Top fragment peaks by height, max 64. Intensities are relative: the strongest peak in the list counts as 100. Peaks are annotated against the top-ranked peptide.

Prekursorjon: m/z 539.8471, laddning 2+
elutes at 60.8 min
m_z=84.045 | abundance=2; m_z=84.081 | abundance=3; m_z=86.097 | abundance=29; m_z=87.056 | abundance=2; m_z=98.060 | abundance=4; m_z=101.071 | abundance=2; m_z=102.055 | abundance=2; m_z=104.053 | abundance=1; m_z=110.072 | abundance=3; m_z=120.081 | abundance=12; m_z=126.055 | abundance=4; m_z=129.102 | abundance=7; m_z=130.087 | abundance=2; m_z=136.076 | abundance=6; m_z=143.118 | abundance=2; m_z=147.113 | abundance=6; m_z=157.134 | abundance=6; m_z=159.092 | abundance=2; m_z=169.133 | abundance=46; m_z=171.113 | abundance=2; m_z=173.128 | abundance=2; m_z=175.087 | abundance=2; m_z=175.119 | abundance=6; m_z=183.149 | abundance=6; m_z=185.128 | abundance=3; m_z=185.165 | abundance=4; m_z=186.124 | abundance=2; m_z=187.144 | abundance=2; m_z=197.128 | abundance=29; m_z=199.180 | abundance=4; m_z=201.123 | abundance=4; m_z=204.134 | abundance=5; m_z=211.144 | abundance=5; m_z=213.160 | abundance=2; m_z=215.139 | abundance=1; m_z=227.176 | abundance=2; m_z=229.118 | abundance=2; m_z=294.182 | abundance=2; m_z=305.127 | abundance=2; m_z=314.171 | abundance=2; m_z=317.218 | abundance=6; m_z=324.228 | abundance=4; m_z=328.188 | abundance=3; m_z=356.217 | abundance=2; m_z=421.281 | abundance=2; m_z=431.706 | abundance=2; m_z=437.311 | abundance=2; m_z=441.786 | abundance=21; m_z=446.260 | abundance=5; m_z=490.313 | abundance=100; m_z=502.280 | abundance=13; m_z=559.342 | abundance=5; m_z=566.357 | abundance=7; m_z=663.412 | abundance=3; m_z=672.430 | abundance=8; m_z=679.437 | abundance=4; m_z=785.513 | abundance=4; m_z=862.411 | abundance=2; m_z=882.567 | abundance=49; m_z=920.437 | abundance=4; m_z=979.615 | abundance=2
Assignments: 147.113 is y1 +K, 204.134 is y2 +G, 317.218 is y3 +L, 446.260 is y4 +E, 559.342 is y5 +L, 672.430 is y6 +L, 785.513 is y7 +I, 882.567 is y8 +P, 441.786 is y8++, 979.615 is y9 +P, 490.313 is y9++, 197.128 is b2 +VP, 294.182 is b3 +P, 129.102 is y1-H2O, 130.087 is y1-NH3, 186.124 is y2-H2O, 169.133 is a2, 143.118 is internal LG-CO, 171.113 is internal LG, 183.149 is internal PI-CO, 199.180 is internal IL-CO, 211.144 is internal PI, 227.176 is internal IL, 324.228 is internal PIL, 356.217 is internal LLE, 421.281 is internal PPIL, 437.311 is internal PILL, 566.357 is internal PILLE, 663.412 is internal PPILLE, 679.437 is internal PILLEL, 84.045 is E-H2O immonium, 84.081 is K-NH3 immonium, 86.097 is L/I immonium, 102.055 is E immonium
Candidate: VPPILLELGK, high
PTMs: none | Formula: C52H91N11O13 | Mass error: -0.1 ppm | Bond coverage: 9 of 9 | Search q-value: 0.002 | Protein: Citrate synthase (PSYICH_LOCUS8557, A0A9P0CYN4) | Residues: 387-396 | Protein's organism: Psylliodes chrysocephalus | Specificity: one end was not made by the enzyme | Residues whose order the peaks leave open: none

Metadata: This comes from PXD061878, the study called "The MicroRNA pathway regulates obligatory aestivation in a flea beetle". Species: Psylliodes chrysocephalus. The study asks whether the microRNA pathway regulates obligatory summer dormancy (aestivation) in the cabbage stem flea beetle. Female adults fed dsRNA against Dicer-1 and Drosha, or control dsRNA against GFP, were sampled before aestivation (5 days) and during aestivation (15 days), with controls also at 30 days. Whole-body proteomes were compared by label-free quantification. Sample details: material: whole body, adult females (pool of 4). Enzyme used for proteolysis: trypsin. Fragment spectra were generated by HCD and measured on Q Exactive.